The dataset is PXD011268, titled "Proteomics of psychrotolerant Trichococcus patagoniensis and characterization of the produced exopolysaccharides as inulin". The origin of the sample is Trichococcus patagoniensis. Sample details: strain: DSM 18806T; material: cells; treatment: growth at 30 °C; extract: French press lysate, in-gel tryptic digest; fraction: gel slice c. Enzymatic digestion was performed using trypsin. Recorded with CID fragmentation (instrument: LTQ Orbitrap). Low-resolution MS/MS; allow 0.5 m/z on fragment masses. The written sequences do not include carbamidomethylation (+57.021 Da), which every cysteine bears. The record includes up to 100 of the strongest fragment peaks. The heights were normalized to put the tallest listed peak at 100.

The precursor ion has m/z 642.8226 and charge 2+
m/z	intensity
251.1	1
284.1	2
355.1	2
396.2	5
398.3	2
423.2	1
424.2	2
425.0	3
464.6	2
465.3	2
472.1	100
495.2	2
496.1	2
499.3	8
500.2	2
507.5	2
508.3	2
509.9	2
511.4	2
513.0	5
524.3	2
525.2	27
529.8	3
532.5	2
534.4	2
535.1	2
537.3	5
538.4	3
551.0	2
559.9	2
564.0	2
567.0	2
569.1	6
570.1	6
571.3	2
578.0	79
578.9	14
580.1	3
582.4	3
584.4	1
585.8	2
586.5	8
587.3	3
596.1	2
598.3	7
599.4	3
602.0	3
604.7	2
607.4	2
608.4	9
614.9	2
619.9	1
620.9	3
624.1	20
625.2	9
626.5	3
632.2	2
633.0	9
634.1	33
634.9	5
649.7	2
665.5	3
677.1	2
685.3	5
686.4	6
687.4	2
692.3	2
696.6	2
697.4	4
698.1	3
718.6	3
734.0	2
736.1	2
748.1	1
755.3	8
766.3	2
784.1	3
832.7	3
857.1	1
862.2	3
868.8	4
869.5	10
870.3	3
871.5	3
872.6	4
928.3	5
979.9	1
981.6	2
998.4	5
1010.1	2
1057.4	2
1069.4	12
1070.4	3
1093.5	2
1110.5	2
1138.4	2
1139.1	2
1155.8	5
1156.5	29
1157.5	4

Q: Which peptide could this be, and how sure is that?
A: KSAENFANFTR - 99%

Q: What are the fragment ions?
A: 537.3 = y(4), 608.4 = y(5), 634.1 = prec-18^2, 755.3 = y(6), 869.5 = y(7), 870.3 = y(7) 13C, 998.4 = y(8), 1069.4 = y(9), 1070.4 = y(9) 13C, 1110.5 = b(10), 1138.4 = y(10)-18, 1156.5 = y(10), 1157.5 = y(10) 13C